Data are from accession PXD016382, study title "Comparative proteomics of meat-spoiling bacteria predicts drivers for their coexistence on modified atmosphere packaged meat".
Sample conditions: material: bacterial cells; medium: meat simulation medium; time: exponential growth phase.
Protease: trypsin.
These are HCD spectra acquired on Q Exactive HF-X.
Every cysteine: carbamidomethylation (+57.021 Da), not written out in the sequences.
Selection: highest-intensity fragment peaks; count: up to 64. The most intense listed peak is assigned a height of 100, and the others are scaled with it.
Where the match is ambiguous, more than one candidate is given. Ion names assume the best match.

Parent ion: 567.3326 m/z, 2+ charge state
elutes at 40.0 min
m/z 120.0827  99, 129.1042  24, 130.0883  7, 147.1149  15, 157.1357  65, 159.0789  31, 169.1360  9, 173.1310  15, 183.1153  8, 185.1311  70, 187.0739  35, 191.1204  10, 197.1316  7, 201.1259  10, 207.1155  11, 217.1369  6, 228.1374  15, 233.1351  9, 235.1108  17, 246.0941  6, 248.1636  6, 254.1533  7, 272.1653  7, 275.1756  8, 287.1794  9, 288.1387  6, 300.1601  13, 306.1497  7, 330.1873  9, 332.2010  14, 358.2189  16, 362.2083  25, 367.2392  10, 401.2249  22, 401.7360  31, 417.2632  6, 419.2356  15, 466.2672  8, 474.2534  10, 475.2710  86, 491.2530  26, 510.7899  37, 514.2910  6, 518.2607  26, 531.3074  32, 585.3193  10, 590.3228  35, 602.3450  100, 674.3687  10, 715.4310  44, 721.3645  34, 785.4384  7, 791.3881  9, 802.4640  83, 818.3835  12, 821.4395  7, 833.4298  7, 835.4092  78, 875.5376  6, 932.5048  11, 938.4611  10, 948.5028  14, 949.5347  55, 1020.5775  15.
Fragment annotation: y1 147.11, y3 417.26, y4 531.31, y5 602.35, y6 715.43, y6++ 358.22, y7 802.46, y7++ 401.74, y8 949.53, y8++ 475.27, y9 1020.58, y9++ 510.79, b2 185.13, b3 332.20, b4 419.24, y1-H2O 129.10, y1-NH3 130.09, y5-NH3 585.32, y7-NH3 785.44, y8-NH3 932.50, y8-H2O++ 466.27, b4-H2O 401.22, a2 157.14, internal-SI-CO 173.13, internal-SI-H2O 183.12, internal-SI 201.13, internal-FS-CO 207.12, internal-FS 235.11, internal-SIA-H2O 254.15, internal-SIA 272.17, internal-AFS-H2O 288.14, internal-AFS 306.15, Imm-F 120.08
Top hit: LAFSIANNRK
Match probability: 99%
Theoretical neutral mass: 1132.6353 Da; Matched intensity: 66%; Backbone bonds with an ion: 8 of 9; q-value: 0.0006; Protein match: Arginine deiminase (arcA, A0AAW8RAT9); Taxon: Carnobacterium divergens; Peptide ends: one end was not made by the enzyme; Residues the ladder does not order: N8-R9